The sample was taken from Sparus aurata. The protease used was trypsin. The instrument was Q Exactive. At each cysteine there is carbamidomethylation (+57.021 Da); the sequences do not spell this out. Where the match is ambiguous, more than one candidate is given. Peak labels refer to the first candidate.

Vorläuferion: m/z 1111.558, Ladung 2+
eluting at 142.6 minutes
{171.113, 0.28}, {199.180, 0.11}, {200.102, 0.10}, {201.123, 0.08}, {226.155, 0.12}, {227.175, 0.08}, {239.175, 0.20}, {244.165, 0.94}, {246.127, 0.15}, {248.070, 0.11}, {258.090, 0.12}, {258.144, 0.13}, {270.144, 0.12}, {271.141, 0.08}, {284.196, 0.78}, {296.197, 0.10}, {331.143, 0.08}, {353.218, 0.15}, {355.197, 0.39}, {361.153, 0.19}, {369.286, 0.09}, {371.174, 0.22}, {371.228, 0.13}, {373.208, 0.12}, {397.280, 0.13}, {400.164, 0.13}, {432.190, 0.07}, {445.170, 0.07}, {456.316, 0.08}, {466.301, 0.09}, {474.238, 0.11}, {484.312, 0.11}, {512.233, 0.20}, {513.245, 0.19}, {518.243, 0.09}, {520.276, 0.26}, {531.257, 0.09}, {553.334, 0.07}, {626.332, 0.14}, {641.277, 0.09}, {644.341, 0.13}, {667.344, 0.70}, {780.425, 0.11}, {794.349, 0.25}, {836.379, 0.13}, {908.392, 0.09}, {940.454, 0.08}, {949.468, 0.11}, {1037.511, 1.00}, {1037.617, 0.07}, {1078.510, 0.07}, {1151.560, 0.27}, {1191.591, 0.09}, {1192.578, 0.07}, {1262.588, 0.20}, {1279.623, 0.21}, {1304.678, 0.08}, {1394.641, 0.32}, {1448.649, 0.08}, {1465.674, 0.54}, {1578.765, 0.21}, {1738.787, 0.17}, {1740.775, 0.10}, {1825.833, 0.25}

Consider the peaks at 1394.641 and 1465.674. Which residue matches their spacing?
Peak-to-peak difference 71.033; matches alanine (A), residue mass 71.037.

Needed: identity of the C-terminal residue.
It is lysine (K).

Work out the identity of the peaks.
244.165 -> y2 +PK, 373.208 -> y3 +E, 520.276 -> y4 +F, 667.344 -> y5 +F, 780.425 -> y6 +I, 940.454 -> y7 +C, 1037.511 -> y8 +P, 1151.560 -> y9 +N, 1279.623 -> y10 +Q, 1394.641 -> y11 +D, 1465.674 -> y12 +A, 1578.765 -> y13 +I, 1738.787 -> y14 +C, 1825.833 -> y15 +S, 171.113 -> b2 +GL, 284.196 -> b3 +L, 397.280 -> b4 +L, 484.312 -> b5 +S, 644.341 -> b6 +C, 226.155 -> y2-H2O, 355.197 -> y3-H2O, 1262.588 -> y10-NH3, 1448.649 -> y12-NH3, 466.301 -> b5-H2O, 626.332 -> b6-H2O, 369.286 -> a4, 456.316 -> a5, 199.180 -> int. LL-CO, 201.123 -> int. LS, 227.175 -> int. LL, 248.070 -> int. SC, 258.090 -> int. PC, 361.153 -> int. LSC, 371.174 -> int. PCI, 432.190 -> int. SCIA, 474.238 -> int. LLSC, 518.243 -> int. PCIF, 794.349 -> int. PCIFFE

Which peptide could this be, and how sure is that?
GLLLSCIADQNPCIFFEPK (near certain, 99%)

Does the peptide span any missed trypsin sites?
The peptide contains none.

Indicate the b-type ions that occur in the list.
b2, b3, b4, b5 and b6.

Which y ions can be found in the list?
y2, y3, y4, y5, y6, y7, y8, y9, y10, y11, y12, y13, y14 and y15.

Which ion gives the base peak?
That peak, m/z 1037.511, is y8: the last 8 residues (PCIFFEPK), charge 1+.